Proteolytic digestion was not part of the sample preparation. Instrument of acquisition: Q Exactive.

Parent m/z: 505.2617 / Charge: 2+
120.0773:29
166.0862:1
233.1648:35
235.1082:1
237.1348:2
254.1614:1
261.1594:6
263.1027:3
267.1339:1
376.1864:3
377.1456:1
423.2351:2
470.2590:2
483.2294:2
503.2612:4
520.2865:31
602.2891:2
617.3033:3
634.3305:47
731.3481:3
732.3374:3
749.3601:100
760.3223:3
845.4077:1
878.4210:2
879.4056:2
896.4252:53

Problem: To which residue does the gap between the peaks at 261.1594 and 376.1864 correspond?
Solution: The residue matching the gap of 115.0270 is aspartate (D), residue mass 115.0269.

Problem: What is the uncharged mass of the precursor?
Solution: The value is 1008.509 Da, the product of (m/z − 1.00728) and 2.

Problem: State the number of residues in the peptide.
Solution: Peptide length = 8 residues.

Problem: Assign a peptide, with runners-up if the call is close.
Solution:
1. LFDNPRTF [0.99]

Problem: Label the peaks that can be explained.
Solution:
mz,ion
166.0862,y1
233.1648,a2
235.1082,int FD-CO
254.1614,int PR
261.1594,b2
263.1027,int FD
267.1339,y2
376.1864,b3
377.1456,int FDN
423.2351,y3
483.2294,int DNPR
503.2612,y4-NH3
520.2865,y4
617.3033,y5-NH3
634.3305,y5
731.3481,y6-H2O
732.3374,y6-NH3
749.3601,y6
878.4210,y7-H2O
879.4056,y7-NH3
896.4252,y7